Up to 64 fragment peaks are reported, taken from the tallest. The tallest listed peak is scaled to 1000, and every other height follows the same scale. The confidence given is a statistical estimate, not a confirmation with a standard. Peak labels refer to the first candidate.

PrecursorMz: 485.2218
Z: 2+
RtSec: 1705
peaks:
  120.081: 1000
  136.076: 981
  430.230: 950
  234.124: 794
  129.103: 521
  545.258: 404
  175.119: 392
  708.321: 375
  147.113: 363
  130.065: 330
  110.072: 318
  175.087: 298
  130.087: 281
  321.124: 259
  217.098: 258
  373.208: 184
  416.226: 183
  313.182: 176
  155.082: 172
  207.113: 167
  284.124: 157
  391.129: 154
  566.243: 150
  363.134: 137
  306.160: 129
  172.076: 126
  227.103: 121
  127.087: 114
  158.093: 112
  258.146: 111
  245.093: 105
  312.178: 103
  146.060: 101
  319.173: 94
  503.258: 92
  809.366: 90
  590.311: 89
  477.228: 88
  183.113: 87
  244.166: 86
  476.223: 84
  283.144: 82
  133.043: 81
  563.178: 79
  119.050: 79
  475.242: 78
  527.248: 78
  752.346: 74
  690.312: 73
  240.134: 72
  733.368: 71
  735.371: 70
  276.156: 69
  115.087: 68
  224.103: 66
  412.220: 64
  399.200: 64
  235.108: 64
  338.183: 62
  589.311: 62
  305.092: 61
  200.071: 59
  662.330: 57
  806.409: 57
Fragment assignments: 147.113 y1 +K, 276.156 y2 +E, 373.208 y3 +P, 430.230 y4 +G, 545.258 y5 +D, 708.321 y6 +Y, 129.103 y1-H2O, 130.087 y1-NH3, 258.146 y2-H2O, 412.220 y4-H2O, 527.248 y5-H2O, 690.312 y6-H2O, 245.093 b2-NH3, 234.124 a2, 127.087 internal GP-CO, 155.082 internal GP, 227.103 internal PE, 284.124 internal GPE, 120.081 immonium F, 136.076 immonium Y
Likeliest peptide: NFYDGPEK
Assignment confidence: almost certain
Modifications: none | Formula: C44H60N10O15 | Monoisotopic mass: 968.4240 Da | Precursor mass error: +5.2 ppm | Intensity explained: 56% | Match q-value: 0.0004 | From protein: NADH dehydrogenase [ubiquinone] 1 beta subcomplex subunit 5, mitochondrial (Ndufb5, Q9CQH3) | Species: Mus musculus | Precursor neutral mass: 968.429 Da

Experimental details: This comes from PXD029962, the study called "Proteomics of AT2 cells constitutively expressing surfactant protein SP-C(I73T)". Sample origin: Mus musculus. Proteolysis was carried out with trypsin. Spectra were recorded on Q Exactive HF using HCD fragmentation.